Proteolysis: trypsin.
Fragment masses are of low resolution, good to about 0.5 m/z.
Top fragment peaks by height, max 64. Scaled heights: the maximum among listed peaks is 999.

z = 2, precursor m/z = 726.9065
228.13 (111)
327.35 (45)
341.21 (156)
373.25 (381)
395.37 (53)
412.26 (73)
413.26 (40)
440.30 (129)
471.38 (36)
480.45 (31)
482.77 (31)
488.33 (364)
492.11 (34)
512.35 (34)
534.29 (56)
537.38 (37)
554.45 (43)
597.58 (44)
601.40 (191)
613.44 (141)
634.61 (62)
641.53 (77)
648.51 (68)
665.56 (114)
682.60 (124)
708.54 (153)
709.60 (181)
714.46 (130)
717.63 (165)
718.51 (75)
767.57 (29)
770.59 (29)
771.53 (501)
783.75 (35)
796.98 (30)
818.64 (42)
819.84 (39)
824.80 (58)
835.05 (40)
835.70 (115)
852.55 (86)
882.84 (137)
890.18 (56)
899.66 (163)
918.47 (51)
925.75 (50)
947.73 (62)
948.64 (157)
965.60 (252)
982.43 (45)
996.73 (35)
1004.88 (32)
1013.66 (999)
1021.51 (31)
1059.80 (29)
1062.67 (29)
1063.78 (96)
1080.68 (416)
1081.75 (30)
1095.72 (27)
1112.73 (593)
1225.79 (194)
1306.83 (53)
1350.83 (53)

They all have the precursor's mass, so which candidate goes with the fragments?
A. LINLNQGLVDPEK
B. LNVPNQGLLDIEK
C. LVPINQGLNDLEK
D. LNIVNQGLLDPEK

Pick D, LNIVNQGLLDPEK. Matched b and y ion counts: 8 for A, 5 for B, 4 for C and 19 for D.

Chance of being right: 0.99
Peak assignments: 1013.66 is y9, 1112.73 is y10, 771.53 is y7, 1080.68 is b10, 373.25 is y3, 488.33 is y4, 965.60 is b9, 1225.79 is y11, 601.40 is y5, 899.66 is y8, 948.64 is b9-NH3, 341.21 is b3, 613.44 is y11++, 714.46 is y6, 440.30 is b4, 682.60 is b6, 665.56 is b6-NH3, 228.13 is b2, 1063.78 is b10-NH3, 852.55 is b8, 947.73 is b9-H2O, 1306.83 is b12, 554.45 is b5, 537.38 is b5-NH3, 1081.75 is b10 isotope, 1062.67 is b10-H2O, 1095.72 is y10-NH3